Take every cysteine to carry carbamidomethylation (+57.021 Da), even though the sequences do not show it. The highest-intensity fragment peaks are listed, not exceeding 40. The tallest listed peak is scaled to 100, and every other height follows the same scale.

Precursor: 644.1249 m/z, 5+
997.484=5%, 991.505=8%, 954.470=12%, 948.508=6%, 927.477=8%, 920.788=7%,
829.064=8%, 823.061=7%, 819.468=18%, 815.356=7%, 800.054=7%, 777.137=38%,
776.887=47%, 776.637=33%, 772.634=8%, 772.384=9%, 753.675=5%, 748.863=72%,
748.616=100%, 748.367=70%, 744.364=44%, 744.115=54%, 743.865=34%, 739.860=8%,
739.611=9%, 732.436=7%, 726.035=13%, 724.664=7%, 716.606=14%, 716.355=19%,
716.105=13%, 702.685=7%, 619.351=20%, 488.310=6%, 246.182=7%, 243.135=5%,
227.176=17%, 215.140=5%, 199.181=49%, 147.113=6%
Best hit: LLETTDRPDGHQNNLRSSAYESLMEIVK
Reliability: 0.99
Next best: nothing close
Monoisotopic mass: 3215.5881 Da | Mass error: +0.0 ppm | Share of listed intensity explained: 26% | Bonds covered: 14 of 27 | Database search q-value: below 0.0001 | Measured neutral mass: 3215.588 Da | Stretches of unproven order: T5-D9, G10-H11, N13-A19, E25-I26
Marked peaks: 199.181 a(2) | 619.351 y(5) | 819.468 y(7) | 227.176 b(2) | 726.035 y(19)+++ | 954.470 y(25)+++ | 927.477 y(16)++ | 991.505 y(17)++ | 829.064 b(22)+++ | 732.436 y(6) | 800.054 b(21)+++ | 920.788 y(24)+++ | 246.182 y(2) | 702.685 b(19)+++ | 147.113 y(1) | 488.310 y(4) | 948.508 y(8) | 997.484 y(26)+++

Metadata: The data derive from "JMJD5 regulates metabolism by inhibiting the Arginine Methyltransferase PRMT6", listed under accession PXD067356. The study covers Homo sapiens and Mus musculus. Recorded for this sample: genotype: JMJD5 catalytically dead mutant. Protease: trypsin. Instrument: Orbitrap Fusion Lumos (fragmentation by HCD).